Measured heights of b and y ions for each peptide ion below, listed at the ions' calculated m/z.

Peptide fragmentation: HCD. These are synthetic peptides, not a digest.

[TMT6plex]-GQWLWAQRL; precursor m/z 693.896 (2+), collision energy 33
132.1019 : 2 = y(1)
287.1917 : 21 = b(1)
288.2030 : 9 = y(2)
415.2502 : 35 = b(2)
416.2616 : 11 = y(3)
486.7743 : 2 = y(7)²⁺
487.2987 : 18 = y(4)
601.3296 : 40 = b(3)
628.3485 : 84 = b(8)²⁺
673.3780 : 37 = y(5)
714.4136 : 100 = b(4)
786.4621 : 18 = y(6)
900.4929 : 48 = b(5)
971.5300 : 34 = b(6)
972.5414 : 35 = y(7)
1099.5886 : 14 = b(7)
1100.6000 : 15 = y(8)

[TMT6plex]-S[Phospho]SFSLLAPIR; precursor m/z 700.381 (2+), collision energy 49
175.1190 : 100 = y(1)
288.2030 : 5 = y(2)
385.2558 : 25 = y(3)
397.1686 : 7 = b(1)
456.2929 : 19 = y(4)
569.3770 : 9 = y(5)
631.2690 : 3 = b(3)
682.4610 : 6 = y(6)
769.4930 : 7 = y(7)
916.5615 : 4 = y(8)
1003.5935 : 4 = y(9)

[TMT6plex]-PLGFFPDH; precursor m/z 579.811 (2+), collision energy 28
156.0768 : 62 = y(1)
271.1037 : 6 = y(2)
368.1565 : 53 = y(3)
440.3070 : 5 = b(2)
497.3285 : 8 = b(3)
515.2249 : 8 = y(4)
644.3969 : 39 = b(4)
662.2933 : 1 = y(5)
719.3148 : 2 = y(6)
791.4653 : 100 = b(5)
888.5181 : 1 = b(6)
1003.5450 : 86 = b(7)

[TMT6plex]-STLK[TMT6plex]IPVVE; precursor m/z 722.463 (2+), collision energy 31
247.1288 : 4 = y(2)
317.2022 : 3 = b(1)
418.2499 : 3 = b(2)
443.2500 : 13 = y(4)
444.7996 : 22 = b(4)²⁺
501.3416 : 76 = b(5)²⁺
531.3340 : 5 = b(3)
549.8680 : 8 = b(6)²⁺
599.4022 : 100 = b(7)²⁺
648.9364 : 79 = b(8)²⁺
888.5919 : 18 = b(4)
913.5920 : 5 = y(6)
1001.6760 : 25 = b(5)
1026.6760 : 3 = y(7)
1127.7238 : 5 = y(8)
1197.7971 : 3 = b(7)

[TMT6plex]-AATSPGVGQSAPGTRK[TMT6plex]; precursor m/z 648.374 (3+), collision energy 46
266.6920 : 6 = y(2)²⁺
301.2073 : 70 = b(1)
372.2444 : 58 = b(2)
376.2757 : 49 = y(1)
394.2530 : 14 = y(5)²⁺
429.7716 : 5 = y(6)²⁺
473.2921 : 61 = b(3)
560.3242 : 100 = b(4)
565.8276 : 11 = y(9)²⁺
615.3618 : 13 = y(10)²⁺
643.8726 : 6 = y(11)²⁺
692.3989 : 25 = y(12)²⁺
714.3984 : 93 = b(6)
787.4988 : 38 = y(5)
813.4668 : 20 = b(7)
858.5359 : 7 = y(6)
870.4882 : 11 = b(8)
945.5679 : 15 = y(7)
1130.6479 : 32 = y(9)
1286.7378 : 7 = y(11)
1383.7905 : 21 = y(12)
1470.8226 : 7 = y(13)

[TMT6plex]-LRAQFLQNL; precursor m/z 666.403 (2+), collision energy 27
132.1019 : 3 = y(1)
246.1448 : 22 = y(2)
343.2543 : 3 = b(1)
349.7292 : 1 = b(4)²⁺
374.2034 : 11 = y(3)
423.2634 : 4 = b(5)²⁺
479.8054 : 12 = b(6)²⁺
487.2875 : 2 = y(4)
499.3554 : 4 = b(2)
543.8347 : 73 = b(7)²⁺
570.3925 : 1 = b(3)
600.8561 : 100 = b(8)²⁺
634.3559 : 1 = y(5)
698.4510 : 5 = b(4)
845.5195 : 5 = b(5)
958.6036 : 12 = b(6)
989.5527 : 2 = y(8)
1086.6621 : 14 = b(7)